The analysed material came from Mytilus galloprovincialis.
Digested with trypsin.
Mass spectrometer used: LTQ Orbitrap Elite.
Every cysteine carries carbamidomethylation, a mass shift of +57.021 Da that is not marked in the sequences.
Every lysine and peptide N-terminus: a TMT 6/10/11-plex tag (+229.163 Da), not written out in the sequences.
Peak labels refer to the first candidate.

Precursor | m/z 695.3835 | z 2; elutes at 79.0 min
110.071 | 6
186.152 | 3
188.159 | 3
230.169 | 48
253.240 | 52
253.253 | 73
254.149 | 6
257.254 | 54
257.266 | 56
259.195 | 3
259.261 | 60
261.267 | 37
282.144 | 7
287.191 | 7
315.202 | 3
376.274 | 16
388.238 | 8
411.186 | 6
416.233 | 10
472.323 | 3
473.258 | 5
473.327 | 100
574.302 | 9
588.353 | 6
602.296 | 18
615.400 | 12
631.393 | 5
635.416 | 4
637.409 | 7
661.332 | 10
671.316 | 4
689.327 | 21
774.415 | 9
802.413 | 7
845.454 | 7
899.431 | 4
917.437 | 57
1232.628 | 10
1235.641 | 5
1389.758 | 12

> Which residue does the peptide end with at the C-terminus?
K = lysine.

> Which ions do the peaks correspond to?
* 230.169 = intact tag
* 259.195 = a1+
* 287.191 = b1+
* 376.274 = y1+
* 388.238 = a2+
* 416.233 = b2+
* 473.258 = b3+
* 473.327 = y2+
* 574.302 = a4+
* 588.353 = y3+
* 602.296 = b4+
* 661.332 = a5+
* 671.316 = b5-H2O+
* 689.327 = b5+
* 774.415 = a6+
* 802.413 = b6+
* 899.431 = b7-H2O+
* 917.437 = b7+
* 1389.758 = precursor+

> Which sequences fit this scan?
GEGESIDPK (prob. 99%)

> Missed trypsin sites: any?
Zero missed sites.

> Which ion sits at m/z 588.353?
The ion at m/z 588.353 is y3+, corresponding to the last 3 residues (DPK), charge 1+.

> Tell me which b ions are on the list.
b1, b2, b3, b4, b5, b6 and b7.